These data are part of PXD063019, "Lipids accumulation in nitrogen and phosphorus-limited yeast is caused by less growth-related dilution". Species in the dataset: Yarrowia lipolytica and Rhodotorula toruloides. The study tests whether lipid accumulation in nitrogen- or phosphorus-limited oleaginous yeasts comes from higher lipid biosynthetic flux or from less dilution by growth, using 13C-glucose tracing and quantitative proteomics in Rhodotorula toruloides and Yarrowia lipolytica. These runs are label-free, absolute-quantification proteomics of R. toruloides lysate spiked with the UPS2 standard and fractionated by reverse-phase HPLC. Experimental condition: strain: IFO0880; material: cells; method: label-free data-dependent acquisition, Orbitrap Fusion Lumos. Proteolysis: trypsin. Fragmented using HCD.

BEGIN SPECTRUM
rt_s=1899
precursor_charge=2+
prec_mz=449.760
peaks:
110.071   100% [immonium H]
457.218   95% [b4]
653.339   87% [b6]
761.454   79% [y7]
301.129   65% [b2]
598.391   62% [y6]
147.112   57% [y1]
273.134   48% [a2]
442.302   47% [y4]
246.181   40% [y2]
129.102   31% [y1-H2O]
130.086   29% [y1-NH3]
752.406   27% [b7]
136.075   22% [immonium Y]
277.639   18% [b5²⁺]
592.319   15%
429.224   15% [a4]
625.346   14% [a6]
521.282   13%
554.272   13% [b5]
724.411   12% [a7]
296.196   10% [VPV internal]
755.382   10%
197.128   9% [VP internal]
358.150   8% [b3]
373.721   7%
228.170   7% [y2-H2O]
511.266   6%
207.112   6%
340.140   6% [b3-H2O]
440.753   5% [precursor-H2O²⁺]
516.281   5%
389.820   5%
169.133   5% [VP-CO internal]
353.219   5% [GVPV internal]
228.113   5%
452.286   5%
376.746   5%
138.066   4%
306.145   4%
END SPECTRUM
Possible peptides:
#1 HYGVPVVK: 0.99
Calculated monoisotopic mass: 897.5072 Da
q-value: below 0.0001
Observed mass: 897.505 Da
Specificity: one end was not made by the enzyme
Order taken from the database: none